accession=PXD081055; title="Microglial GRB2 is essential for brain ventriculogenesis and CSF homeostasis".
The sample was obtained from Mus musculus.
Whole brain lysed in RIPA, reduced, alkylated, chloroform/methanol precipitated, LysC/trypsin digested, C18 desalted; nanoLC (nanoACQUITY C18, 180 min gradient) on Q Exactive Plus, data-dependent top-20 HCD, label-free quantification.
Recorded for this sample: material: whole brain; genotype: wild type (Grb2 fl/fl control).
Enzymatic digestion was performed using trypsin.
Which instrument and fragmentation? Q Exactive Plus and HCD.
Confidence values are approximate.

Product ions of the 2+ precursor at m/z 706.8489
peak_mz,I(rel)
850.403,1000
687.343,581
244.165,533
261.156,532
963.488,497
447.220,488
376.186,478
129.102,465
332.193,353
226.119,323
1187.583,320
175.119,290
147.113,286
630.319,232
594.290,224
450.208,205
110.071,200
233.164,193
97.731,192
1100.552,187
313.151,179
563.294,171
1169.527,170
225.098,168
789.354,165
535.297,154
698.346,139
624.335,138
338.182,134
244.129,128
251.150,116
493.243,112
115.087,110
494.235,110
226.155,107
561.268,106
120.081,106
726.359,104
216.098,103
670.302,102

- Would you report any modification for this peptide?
  Negative.

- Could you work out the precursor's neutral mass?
  1411.683 Da, found by subtracting 1.00728 from the m/z and multiplying the difference by 2.

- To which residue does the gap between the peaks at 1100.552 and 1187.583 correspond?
  Gap: 87.031 | Match: serine (S) | Residue mass: 87.032

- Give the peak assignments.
  175.119 y1
630.319 y6
687.343 y7
850.403 y8
963.488 y9
1100.552 y10
1187.583 y11
594.290 y11^2
226.119 b2
313.151 b3
450.208 b4
563.294 b5
726.359 b6
535.297 a5
698.346 precursor-NH3^2
216.098 internal-QS
225.098 internal-SH
251.150 internal-HL
338.182 internal-SHL
110.071 immonium H

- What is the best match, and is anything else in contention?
  PQSHLYGPGETAR (confidence 0.99)

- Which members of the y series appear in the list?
  y1, y6, y7, y8, y9, y10 and y11.

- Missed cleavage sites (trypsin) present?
  Missed sites: 0.

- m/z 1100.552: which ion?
  The ion at m/z 1100.552 is y10, corresponding to the last 10 residues (HLYGPGETAR), charge 1+.